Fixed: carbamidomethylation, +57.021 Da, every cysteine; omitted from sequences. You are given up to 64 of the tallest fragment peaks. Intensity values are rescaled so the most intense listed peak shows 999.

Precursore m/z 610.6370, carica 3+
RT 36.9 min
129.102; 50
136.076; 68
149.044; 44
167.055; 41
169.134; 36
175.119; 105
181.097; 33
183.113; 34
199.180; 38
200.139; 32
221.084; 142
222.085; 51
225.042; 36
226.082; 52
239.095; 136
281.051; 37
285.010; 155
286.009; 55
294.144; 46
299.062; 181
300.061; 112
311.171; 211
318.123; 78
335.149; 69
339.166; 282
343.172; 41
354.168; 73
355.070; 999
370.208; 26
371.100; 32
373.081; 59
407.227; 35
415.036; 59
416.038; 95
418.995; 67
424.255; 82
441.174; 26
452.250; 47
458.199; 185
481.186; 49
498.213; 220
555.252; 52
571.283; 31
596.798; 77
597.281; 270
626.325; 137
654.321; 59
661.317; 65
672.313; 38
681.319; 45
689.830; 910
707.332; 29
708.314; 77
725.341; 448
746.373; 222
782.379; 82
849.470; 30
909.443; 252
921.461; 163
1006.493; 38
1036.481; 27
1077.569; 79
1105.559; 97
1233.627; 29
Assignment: (-17.03)-QNLIGERDPVQVYCR, probability 0.99
PTMs: cyclisation to pyroglutamate on the N-terminus
Formula: C78H124N24O25S
Calculated mass: 1828.8890 Da
Intensity explained: 57%
Backbone bonds with an ion: 13 of 14
Order taken from the database: Q1-N2
Fragment annotation: 136.076: immonium Y, 175.119: y1, 226.082: b2, 311.171: a3, 318.123: y2-NH3, 335.149: y2, 339.166: b3, 343.172: internal-GER, 424.255: a4, 452.250: b4, 458.199: internal-GERD, 481.186: y3-NH3, 498.213: y3, 596.798: y9²⁺, 597.281: y4, 661.317: y10²⁺, 681.319: y11-NH3²⁺, 689.830: y11²⁺, 708.314: y5-NH3, 725.341: y5, 746.373: y12²⁺, 909.443: b8, 921.461: y7, 1006.493: b9, 1036.481: y8, 1077.569: a10, 1105.559: b10, 1233.627: b11

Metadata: Peptides were produced with trypsin as the protease. Run on Orbitrap Fusion.